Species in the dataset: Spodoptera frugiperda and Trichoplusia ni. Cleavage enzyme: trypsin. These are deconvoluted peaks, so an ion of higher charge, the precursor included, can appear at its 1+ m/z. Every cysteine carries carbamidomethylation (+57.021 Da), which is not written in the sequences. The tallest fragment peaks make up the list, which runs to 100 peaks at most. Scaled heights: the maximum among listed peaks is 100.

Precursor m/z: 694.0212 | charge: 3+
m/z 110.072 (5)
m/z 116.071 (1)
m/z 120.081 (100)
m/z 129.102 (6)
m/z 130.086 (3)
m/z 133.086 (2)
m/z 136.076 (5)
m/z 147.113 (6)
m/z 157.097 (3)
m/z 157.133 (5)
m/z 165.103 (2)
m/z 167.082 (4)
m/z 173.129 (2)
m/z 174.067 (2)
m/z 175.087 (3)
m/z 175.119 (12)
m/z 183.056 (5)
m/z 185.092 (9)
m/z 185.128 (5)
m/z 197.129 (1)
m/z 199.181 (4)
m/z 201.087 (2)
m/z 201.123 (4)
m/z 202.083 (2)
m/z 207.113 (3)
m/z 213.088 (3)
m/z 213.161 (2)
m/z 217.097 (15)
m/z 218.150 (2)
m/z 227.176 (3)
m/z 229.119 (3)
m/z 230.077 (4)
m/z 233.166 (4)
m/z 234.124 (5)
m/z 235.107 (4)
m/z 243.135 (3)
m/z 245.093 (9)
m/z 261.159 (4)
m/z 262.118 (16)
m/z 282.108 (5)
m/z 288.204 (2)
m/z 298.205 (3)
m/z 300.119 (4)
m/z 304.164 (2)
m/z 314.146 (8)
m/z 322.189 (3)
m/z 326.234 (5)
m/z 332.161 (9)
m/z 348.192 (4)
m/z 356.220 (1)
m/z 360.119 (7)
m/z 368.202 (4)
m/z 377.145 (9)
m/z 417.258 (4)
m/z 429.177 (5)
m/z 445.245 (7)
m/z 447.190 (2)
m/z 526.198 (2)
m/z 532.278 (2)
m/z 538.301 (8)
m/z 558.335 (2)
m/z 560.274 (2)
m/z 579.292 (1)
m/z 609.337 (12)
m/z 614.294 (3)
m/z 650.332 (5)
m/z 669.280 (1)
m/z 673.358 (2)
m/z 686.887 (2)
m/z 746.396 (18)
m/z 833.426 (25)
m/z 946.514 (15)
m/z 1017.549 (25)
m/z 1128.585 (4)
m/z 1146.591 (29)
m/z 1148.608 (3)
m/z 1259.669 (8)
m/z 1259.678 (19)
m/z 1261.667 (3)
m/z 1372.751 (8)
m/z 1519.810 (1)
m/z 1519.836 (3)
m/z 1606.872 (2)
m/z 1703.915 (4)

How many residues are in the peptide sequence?
Its length is 18 residues.

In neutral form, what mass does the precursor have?
M = (m/z − 1.00728) × 3 = 2079.042 Da.

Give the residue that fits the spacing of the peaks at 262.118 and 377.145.
The peaks are 115.027 apart, matching aspartate (D) with residue mass 115.027.

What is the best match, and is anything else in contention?
FNDPSFLLEALSHASYIR - firm

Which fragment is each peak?
120.081: immonium F | 1146.591: y(10) | 833.426: y(7) | 1017.549: y(9) | 1259.678: y(11) | 746.396: y(6) | 262.118: b(2) | 946.514: y(8) | 217.097: int(SF-H2O) | 175.119: y(1) | 609.337: y(5) | 245.093: b(2)-NH3 | 332.161: int(PSF) | 377.145: b(3) | 185.092: int(PS) | 1372.751: y(12) | 538.301: y(4) | 445.245: int(PSFL) | 360.119: b(3)-NH3 | 157.133: int(AL-CO) | 282.108: int(DPS-H2O) | 110.072: immonium H | 136.076: immonium Y | 185.128: int(AL) | 234.124: a(2) | 235.107: int(SF) | 300.119: int(DPS) | 348.192: int(SFL) | 201.123: int(LS) | 199.181: int(LL-CO) | 1703.915: y(15) | 230.077: int(ND) | 167.082: int(PS-H2O) | 261.159: int(FL) | 1128.585: y(10)-H2O | 233.166: int(FL-CO) | 213.088: int(DP) | 207.113: int(SF-CO) | 157.097: int(PS-CO) | 227.176: int(LL) | 1519.836: y(13) | 243.135: int(LE) | 1606.872: y(14) | 686.887: y(12)++ | 447.190: int(DPSF) | 288.204: y(2) | 201.087: int(EA) | 173.129: int(LS-CO) | 202.083: int(ND-CO) | 356.220: int(LLE)

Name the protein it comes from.
Dicer-2-PA (A0A2P1DM58, Spodoptera frugiperda), residues 1441 to 1458 (other genes whose proteins hold it: 2).